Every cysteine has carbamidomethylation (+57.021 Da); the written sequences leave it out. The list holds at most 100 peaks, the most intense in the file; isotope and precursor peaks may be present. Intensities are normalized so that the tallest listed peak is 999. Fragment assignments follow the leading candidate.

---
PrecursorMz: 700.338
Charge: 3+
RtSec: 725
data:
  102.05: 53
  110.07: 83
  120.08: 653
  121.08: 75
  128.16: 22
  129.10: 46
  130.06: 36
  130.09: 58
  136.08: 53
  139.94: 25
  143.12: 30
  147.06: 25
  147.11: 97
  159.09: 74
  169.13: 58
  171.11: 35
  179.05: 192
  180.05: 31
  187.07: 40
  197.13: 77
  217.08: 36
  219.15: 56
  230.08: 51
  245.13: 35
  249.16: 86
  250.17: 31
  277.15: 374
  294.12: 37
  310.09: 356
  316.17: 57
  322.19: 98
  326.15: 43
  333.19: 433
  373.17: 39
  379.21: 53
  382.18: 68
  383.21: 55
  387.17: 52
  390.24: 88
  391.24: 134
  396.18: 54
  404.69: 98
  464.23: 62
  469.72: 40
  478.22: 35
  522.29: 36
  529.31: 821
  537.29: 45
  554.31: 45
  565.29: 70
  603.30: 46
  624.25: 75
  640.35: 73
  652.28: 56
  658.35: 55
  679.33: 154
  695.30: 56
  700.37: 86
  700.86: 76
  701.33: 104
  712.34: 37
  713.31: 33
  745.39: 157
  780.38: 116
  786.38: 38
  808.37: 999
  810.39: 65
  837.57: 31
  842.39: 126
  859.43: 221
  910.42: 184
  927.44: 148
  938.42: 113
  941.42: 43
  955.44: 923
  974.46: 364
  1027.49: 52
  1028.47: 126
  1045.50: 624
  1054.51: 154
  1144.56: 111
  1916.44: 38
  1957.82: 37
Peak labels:
y1 +K: 147.11
y2 +W: 333.19
y4 +PV: 529.31
y5 +E: 658.35
y6 +S: 745.39
y7 +N: 859.43
y8 +D: 974.46
y9 +A: 1045.50
y10 +V: 1144.56
b3 +LAH: 322.19
b4 +G: 379.21
b5 +W: 565.29
b6 +N: 679.33
b7 +E: 808.37
b7++: 404.69
b8 +F: 955.44
b8++: 478.22
b9 +V: 1054.51
y1-H2O: 129.10
y1-NH3: 130.09
y2-NH3: 316.17
y5-H2O: 640.35
y7-NH3: 842.39
y9-H2O: 1027.49
y9-NH3: 1028.47
b7-NH3++: 396.18
b8-NH3: 938.42
b8-NH3++: 469.72
a5: 537.29
a7: 780.38
a8: 927.44
internal VA-CO: 143.12
internal PV-CO: 169.13
internal VA: 171.11
internal AD: 187.07
internal PV: 197.13
internal SE: 217.08
internal DN: 230.08
internal PVW: 383.21
imm. E: 102.05
imm. H: 110.07
imm. F: 120.08
imm. W: 159.09
imm. F isotope: 121.08
Rank 1: LAHGWNEFVADNSEPVWK
P(correct): 0.99
Modifications: none; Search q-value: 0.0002; Observed mass: 2097.992 Da; Stretches of unproven order: L1-H3, P15-V16

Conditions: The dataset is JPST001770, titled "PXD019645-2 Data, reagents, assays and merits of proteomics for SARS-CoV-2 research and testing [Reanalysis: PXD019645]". Proteins were cut into peptides with trypsin. For these measurements the instrument was Orbitrap Fusion Lumos.